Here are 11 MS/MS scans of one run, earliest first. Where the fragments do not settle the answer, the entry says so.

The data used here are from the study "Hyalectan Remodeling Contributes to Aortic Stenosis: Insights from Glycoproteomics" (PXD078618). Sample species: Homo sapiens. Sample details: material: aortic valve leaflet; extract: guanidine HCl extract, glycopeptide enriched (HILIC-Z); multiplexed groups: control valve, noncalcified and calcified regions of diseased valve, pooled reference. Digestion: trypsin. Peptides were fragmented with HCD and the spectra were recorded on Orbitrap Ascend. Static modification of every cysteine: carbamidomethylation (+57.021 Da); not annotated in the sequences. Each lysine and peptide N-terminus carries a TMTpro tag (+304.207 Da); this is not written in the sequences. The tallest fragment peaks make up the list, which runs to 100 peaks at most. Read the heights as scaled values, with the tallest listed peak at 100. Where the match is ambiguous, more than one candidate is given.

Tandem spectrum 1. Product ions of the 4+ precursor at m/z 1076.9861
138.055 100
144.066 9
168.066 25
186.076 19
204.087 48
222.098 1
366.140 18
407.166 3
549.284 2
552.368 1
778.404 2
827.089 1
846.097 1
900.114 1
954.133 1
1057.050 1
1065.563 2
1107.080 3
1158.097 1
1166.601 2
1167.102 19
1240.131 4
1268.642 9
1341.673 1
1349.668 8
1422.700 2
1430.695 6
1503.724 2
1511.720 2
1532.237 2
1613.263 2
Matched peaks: no assignments
Candidate peptides: no confident match

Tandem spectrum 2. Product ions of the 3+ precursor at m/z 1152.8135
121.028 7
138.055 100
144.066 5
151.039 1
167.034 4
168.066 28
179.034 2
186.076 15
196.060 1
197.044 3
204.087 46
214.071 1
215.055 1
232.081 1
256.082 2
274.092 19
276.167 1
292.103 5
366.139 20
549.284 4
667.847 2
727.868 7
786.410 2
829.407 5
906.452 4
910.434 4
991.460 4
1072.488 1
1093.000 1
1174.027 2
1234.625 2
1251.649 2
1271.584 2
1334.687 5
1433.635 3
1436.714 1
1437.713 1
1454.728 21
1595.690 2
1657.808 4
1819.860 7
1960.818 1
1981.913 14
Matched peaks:
* 138.055 = oxonium HexNAc fragment
* 144.066 = oxonium HexNAc fragment
* 168.066 = oxonium HexNAc-2H2O
* 186.076 = oxonium HexNAc-H2O
* 204.087 = oxonium HexNAc
* 274.092 = oxonium NeuAc-H2O
* 276.167 = y2
* 292.103 = oxonium NeuAc
* 366.139 = oxonium HexHexNAc
* 549.284 = b2
* 727.868 = Y1^2
* 829.407 = Y2^2
* 910.434 = Y3^2
* 991.460 = Y4^2
* 1072.488 = Y5^2
* 1251.649 = Y0
* 1454.728 = Y1
* 1657.808 = Y2
* 1819.860 = Y3
* 1981.913 = Y4
Candidate peptides:
1. EDALN[+2204.7724]ETR [90%]
Elemental formula: C129[13C]7H223N19[15N]2O81; Matched intensity: 86%; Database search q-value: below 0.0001; Protein's organism: Homo sapiens

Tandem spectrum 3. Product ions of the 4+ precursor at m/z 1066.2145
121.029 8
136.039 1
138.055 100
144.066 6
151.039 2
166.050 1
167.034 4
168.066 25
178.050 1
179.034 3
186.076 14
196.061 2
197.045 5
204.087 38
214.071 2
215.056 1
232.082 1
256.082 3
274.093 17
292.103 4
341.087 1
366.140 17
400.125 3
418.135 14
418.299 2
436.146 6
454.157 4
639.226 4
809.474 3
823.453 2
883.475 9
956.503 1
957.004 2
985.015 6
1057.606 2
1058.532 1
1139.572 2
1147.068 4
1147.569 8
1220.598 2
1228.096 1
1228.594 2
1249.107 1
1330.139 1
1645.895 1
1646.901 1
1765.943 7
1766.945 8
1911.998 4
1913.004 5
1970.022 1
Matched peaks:
* 138.055 = oxonium HexNAc fragment
* 144.066 = oxonium HexNAc fragment
* 168.066 = oxonium HexNAc-2H2O
* 186.076 = oxonium HexNAc-H2O
* 204.087 = oxonium HexNAc
* 274.093 = oxonium NeuAc-H2O
* 292.103 = oxonium NeuAc
* 366.140 = oxonium HexHexNAc
* 418.299 = b1
* 809.474 = b4
* 883.475 = Y1^2
* 985.015 = Y2^2
* 1147.068 = Y4^2
* 1147.569 = Y4^2 isotope
* 1228.096 = Y5^2
* 1228.594 = Y5^2 isotope
* 1765.943 = Y1
* 1766.945 = Y1 isotope
Candidate peptides:
1. LYLDHNNLTR carrying about 2699 Da of N-glycan of unsettled composition [90%]

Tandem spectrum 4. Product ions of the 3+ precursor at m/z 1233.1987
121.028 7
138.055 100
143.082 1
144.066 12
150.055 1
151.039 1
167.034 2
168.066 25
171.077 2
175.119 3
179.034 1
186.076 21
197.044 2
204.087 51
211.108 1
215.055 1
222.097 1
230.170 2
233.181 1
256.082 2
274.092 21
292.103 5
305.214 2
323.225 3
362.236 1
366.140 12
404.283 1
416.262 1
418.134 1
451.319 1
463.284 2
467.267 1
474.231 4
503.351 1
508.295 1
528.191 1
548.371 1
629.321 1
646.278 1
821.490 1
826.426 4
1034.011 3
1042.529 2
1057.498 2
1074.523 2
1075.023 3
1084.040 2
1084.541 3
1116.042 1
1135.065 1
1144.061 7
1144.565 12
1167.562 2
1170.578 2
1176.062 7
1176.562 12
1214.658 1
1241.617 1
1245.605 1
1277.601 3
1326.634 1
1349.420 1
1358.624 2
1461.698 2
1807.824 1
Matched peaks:
* 138.055 = oxonium HexNAc fragment
* 144.066 = oxonium HexNAc fragment
* 168.066 = oxonium HexNAc-2H2O
* 175.119 = y1
* 186.076 = oxonium HexNAc-H2O
* 204.087 = oxonium HexNAc
* 274.092 = oxonium NeuAc-H2O
* 292.103 = oxonium NeuAc
* 305.214 = whole tag
* 362.236 = b1
* 366.140 = oxonium HexHexNAc
* 416.262 = y3
* 463.284 = b2
* 528.191 = oxonium Hex2HexNAc
* 629.321 = y5-NH3
* 826.426 = b5
* 1057.498 = b7
* 1074.523 = y9-NH3
* 1170.578 = b8
* 1176.062 = Y1^2
* 1176.562 = Y1^2 isotope
* 1241.617 = b9
* 1277.601 = Y2^2
* 1358.624 = Y3^2
Candidate peptides:
1. GTFTDCALAN[+1548.5448]M[+15.9949]TEQIR isolated at M+1 [90%]
Elemental formula: C142[13C]7H243N27[15N]2O74S2; Matched intensity: 77%; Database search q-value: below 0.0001; Protein's organism: Homo sapiens

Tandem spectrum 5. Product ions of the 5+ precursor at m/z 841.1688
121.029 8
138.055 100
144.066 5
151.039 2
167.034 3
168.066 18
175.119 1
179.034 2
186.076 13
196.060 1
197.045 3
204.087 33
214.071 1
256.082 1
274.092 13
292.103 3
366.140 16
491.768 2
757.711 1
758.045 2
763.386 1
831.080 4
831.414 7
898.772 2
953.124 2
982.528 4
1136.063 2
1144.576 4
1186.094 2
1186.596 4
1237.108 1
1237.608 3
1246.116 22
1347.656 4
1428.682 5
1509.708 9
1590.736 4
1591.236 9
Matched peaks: no assignments
Candidate peptides: unknown

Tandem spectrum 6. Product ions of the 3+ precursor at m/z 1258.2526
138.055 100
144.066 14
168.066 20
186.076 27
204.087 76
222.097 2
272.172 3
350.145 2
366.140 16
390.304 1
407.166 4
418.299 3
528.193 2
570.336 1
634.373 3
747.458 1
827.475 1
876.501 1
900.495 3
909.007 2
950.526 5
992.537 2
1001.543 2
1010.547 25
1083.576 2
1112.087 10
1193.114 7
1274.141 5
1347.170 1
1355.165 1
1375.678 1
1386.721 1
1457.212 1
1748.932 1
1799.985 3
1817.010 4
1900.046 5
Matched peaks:
* 138.055 = oxonium HexNAc fragment
* 144.066 = oxonium HexNAc fragment
* 168.066 = oxonium HexNAc-2H2O
* 186.076 = oxonium HexNAc-H2O
* 204.087 = oxonium HexNAc
* 272.172 = y2
* 366.140 = oxonium HexHexNAc
* 390.304 = a1
* 418.299 = b1
* 528.193 = oxonium Hex2HexNAc
* 570.336 = y5
* 634.373 = b3
* 747.458 = b4
* 827.475 = y8
* 876.501 = b5
* 909.007 = Y0^2
* 1010.547 = Y1^2
* 1083.576 = Y1+Fuc^2
* 1112.087 = Y2^2
* 1193.114 = Y3^2
* 1274.141 = Y4^2
* 1355.165 = Y5^2
* 1817.010 = Y0
Candidate peptides:
1. ITDIENGSLANIPR plus an N-glycan near 1956 Da; its composition is open [90%]

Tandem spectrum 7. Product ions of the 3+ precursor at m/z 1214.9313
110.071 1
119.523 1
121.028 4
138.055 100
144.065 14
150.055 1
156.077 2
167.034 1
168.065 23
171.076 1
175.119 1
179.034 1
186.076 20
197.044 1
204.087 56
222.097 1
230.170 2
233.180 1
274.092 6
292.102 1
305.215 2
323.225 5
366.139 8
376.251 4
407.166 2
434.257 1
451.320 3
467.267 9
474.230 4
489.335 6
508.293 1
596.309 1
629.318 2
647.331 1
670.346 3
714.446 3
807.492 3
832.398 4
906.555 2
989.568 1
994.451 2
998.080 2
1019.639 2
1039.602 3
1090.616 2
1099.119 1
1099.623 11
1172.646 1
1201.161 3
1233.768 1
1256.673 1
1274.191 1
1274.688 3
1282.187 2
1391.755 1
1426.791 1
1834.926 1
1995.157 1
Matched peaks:
* 138.055 = oxonium HexNAc fragment
* 144.065 = oxonium HexNAc fragment
* 168.065 = oxonium HexNAc-2H2O
* 186.076 = oxonium HexNAc-H2O
* 204.087 = oxonium HexNAc
* 305.215 = whole tag
* 366.139 = oxonium HexHexNAc
* 434.257 = b1
* 451.320 = y1
* 807.492 = y4
* 906.555 = y5
* 998.080 = Y0^2
* 1019.639 = y6
* 1099.623 = Y1^2
* 1172.646 = Y1+Fuc^2
* 1201.161 = Y2^2
* 1233.768 = y8
* 1274.191 = Y2+Fuc^2
* 1274.688 = Y2+Fuc^2 isotope
* 1282.187 = Y3^2
* 1995.157 = Y0
Candidate peptides:
1. EVNDTLLVNELK carrying about 1648 Da of N-glycan of unsettled composition [90%]

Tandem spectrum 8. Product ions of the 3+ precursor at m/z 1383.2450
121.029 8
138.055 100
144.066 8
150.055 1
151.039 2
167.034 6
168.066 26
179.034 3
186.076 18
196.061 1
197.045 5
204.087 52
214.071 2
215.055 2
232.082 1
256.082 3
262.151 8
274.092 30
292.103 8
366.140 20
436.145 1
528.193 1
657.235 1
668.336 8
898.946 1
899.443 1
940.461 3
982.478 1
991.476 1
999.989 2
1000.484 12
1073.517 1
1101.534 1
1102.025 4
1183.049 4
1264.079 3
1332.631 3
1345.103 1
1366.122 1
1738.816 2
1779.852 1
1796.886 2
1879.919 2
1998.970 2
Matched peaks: no assignments
Candidate peptides: unassigned

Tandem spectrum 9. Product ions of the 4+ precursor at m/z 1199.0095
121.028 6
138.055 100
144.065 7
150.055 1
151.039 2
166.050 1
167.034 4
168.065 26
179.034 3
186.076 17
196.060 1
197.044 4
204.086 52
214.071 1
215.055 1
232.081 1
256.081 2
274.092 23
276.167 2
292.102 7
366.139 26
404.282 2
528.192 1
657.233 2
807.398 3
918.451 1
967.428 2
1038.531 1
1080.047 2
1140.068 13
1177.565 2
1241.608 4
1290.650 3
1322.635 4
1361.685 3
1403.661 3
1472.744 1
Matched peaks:
* 138.055 = oxonium HexNAc fragment
* 144.065 = oxonium HexNAc fragment
* 168.065 = oxonium HexNAc-2H2O
* 186.076 = oxonium HexNAc-H2O
* 204.086 = oxonium HexNAc
* 274.092 = oxonium NeuAc-H2O
* 276.167 = y2
* 292.102 = oxonium NeuAc
* 366.139 = oxonium HexHexNAc
* 404.282 = b1
* 528.192 = oxonium Hex2HexNAc
* 657.233 = oxonium HexHexNAcNeuAc
* 807.398 = b4
* 967.428 = b5
* 1038.531 = Y0^2
* 1140.068 = Y1^2
* 1177.565 = b7
* 1241.608 = Y2^2
* 1290.650 = b8
* 1322.635 = Y3^2
* 1361.685 = b9
* 1403.661 = Y4^2
Candidate peptides:
1. VCQDCPLLAPLNDTR plus an N-glycan near 2717 Da; its composition is open [90%]

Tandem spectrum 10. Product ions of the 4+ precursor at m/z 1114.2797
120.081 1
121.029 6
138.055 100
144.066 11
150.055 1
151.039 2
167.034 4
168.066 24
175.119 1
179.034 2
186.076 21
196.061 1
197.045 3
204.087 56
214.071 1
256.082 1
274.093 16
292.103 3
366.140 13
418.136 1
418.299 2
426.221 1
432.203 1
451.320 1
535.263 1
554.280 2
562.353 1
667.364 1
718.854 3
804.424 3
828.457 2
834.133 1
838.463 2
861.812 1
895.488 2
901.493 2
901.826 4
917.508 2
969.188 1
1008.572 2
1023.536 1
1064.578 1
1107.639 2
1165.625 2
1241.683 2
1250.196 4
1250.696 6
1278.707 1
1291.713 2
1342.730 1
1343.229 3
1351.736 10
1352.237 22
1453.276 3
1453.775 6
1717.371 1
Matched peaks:
* 120.081 = imm. F
* 138.055 = oxonium HexNAc fragment
* 144.066 = oxonium HexNAc fragment
* 168.066 = oxonium HexNAc-2H2O
* 175.119 = y1
* 186.076 = oxonium HexNAc-H2O
* 204.087 = oxonium HexNAc
* 274.093 = oxonium NeuAc-H2O
* 292.103 = oxonium NeuAc
* 366.140 = oxonium HexHexNAc
* 418.299 = b1
* 426.221 = y3
* 554.280 = y4
* 562.353 = b3
* 667.364 = y5
* 804.424 = y6
* 838.463 = b5
* 895.488 = b6
* 901.493 = Y1^3
* 901.826 = Y1^3 isotope
* 917.508 = y7
* 969.188 = Y2^3
* 1008.572 = b7
* 1064.578 = y8
* 1107.639 = b8
* 1165.625 = y9
* 1250.196 = Y0^2
* 1250.696 = Y0^2 isotope
* 1278.707 = y10
* 1351.736 = Y1^2
* 1352.237 = Y1^2 isotope
* 1453.276 = Y2^2
* 1453.775 = Y2^2 isotope
Candidate peptides:
1. LGSFEGLVN[+1954.7036]LTFIHLQHNR [90%]
Elemental formula: C183[13C]7H302N36[15N]2O83; Matched intensity: 88%; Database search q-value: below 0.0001; Protein's organism: Homo sapiens

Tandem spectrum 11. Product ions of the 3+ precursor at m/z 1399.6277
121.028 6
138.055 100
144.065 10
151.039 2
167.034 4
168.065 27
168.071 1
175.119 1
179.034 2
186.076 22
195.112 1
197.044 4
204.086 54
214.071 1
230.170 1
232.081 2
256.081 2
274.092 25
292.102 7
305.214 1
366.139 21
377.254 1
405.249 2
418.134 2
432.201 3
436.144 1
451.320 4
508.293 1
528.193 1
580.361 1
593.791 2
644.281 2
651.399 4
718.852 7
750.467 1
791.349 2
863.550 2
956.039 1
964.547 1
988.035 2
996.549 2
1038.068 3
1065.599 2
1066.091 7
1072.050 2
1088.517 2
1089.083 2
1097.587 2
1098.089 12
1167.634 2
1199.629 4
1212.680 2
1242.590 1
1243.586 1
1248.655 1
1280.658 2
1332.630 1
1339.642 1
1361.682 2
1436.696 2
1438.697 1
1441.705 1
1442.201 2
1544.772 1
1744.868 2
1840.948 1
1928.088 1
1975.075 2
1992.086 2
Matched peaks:
* 138.055 = oxonium HexNAc fragment
* 144.065 = oxonium HexNAc fragment
* 168.065 = oxonium HexNAc-2H2O
* 186.076 = oxonium HexNAc-H2O
* 204.086 = oxonium HexNAc
* 274.092 = oxonium NeuAc-H2O
* 292.102 = oxonium NeuAc
* 305.214 = whole tag
* 366.139 = oxonium HexHexNAc
* 451.320 = y1
* 528.193 = oxonium Hex2HexNAc
* 580.361 = y2
* 651.399 = y3
* 750.467 = y4
* 863.550 = y5
* 996.549 = Y0^2
* 1065.599 = y7
* 1098.089 = Y1^2
* 1199.629 = Y2^2
* 1212.680 = y8
* 1280.658 = Y3^2
* 1361.682 = Y4^2
* 1992.086 = Y0
Candidate peptides:
1. N[+2204.7724]M[+15.9949]TLFSDLVAEK [90%]
Elemental formula: C160[13C]14H284N22[15N]4O88S; Matched intensity: 76%; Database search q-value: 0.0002; Protein's organism: Homo sapiens